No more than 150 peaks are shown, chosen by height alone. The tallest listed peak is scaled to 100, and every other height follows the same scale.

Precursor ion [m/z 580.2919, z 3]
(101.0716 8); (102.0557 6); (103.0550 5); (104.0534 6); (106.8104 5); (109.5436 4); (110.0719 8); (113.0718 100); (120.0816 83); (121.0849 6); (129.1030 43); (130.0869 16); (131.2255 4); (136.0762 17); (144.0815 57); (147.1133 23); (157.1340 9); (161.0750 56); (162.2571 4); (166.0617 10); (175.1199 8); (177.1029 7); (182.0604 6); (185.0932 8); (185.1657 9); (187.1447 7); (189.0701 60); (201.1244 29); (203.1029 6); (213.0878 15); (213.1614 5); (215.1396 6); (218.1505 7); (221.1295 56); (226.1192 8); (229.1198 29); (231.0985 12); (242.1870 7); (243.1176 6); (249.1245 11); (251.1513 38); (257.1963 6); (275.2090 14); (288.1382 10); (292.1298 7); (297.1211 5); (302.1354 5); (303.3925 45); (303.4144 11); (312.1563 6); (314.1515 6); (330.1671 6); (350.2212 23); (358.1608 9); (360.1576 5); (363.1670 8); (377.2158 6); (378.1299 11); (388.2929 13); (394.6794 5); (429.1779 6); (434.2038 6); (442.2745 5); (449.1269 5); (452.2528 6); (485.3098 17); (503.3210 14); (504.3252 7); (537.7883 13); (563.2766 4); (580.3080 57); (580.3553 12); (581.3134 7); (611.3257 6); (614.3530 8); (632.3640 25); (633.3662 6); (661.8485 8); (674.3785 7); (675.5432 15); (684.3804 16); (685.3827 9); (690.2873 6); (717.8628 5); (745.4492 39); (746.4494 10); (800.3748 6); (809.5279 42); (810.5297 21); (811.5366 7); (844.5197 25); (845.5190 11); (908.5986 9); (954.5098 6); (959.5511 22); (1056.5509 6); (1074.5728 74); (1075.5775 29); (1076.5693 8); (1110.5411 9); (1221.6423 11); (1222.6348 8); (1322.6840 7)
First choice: GMVETFN(+0.98)DVLEDIKK [99%]
Elemental formula: C76H123N17O27S
Calculated mass: 1737.8495 Da
Precursor error: +2.5 ppm
Intensity explained: 44%
Bonds covered: 13 of 14
Protein: SD19268p (Dmel\CG8778, A1Z934)
Location: 66-80
Species: Drosophila melanogaster
Measured neutral mass: 1737.854 Da
Order taken from the database: G1-M2
Fragment matches: 147.11 y1, 275.21 y2, 388.29 y3, 503.32 y4, 632.36 y5, 745.45 y6, 844.52 y7, 959.55 y8, 1074.57 y9, 537.79 y9++, 1221.64 y10, 611.33 y10++, 1322.68 y11, 661.85 y11++, 189.07 b2, 288.14 b3, 129.10 y1-H2O, 130.09 y1-NH3, 257.20 y2-H2O, 485.31 y4-H2O, 614.35 y5-H2O, 717.86 y12-NH3++, 161.08 a2, 312.16 VET-H2O internal, 330.17 VET internal, 358.16 LED internal, 360.16 MVE internal, 378.13 FN(+0.98)D internal, 102.06 imm E, 104.05 imm M, 120.08 imm F, 121.08 imm F M+1, 504.33 y4 M+1, 633.37 y5 M+1, 746.45 y6 M+1, 845.52 y7 M+1, 1075.58 y9 M+1

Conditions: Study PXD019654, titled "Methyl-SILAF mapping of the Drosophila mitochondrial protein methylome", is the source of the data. Sampled organism(s): Drosophila melanogaster. The study maps mitochondrial protein methylation in Drosophila larvae using stable isotope labelling of amino acids in flies (methyl-SILAF) on holidic food. These runs appear to test whether folate species contribute methyl groups to proteins: larvae were fed heavy-labelled serine and total lysates were compared with a background run. Digestion protease: trypsin. Which fragmentation method? HCD.